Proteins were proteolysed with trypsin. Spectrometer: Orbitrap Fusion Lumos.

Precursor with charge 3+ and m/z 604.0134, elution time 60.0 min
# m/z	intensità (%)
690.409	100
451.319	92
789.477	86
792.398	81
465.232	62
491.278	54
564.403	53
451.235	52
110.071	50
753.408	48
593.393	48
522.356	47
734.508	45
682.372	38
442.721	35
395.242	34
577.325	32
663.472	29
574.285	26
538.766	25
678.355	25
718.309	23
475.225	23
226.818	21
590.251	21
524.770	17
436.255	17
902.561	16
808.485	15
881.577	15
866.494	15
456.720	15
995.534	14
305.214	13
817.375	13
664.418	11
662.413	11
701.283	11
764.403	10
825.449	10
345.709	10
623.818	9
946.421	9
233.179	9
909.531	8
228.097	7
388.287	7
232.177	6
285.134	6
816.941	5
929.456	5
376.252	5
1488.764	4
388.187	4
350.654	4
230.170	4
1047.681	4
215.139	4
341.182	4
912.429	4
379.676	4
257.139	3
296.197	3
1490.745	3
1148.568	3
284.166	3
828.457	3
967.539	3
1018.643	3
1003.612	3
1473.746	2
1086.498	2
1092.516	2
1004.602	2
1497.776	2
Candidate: [TMTpro]-MNQNHFAVLK[TMTpro]
Conf.: 0.99
Modifications: a TMTpro tag on the N-terminus and a TMTpro tag on K10 | Chemical formula: C69[13C]14H134N18[15N]4O20S | Calculated monoisotopic mass: 1809.0217 Da | Share of listed intensity explained: 38% | Bonds covered: 8 of 9 | Protein: Uncharacterized protein (Bd2672, Q6MJU6) | Organism: Bdellovibrio bacteriovorus | Specificity: one end was not made by the enzyme | Order taken from the database: N2-Q3
Fragment annotation:
mz,ion
110.071,imm H
305.214,intact tag
436.255,b1
451.319,y1
456.720,b5-NH3(2+)
465.232,b5(2+)
538.766,b6(2+)
564.403,y2
574.285,b7(2+)
623.818,b8(2+)
663.472,y3
678.355,b3
734.508,y4
764.403,a4
792.398,b4
881.577,y5
912.429,b5-NH3
929.456,b5
1018.643,y6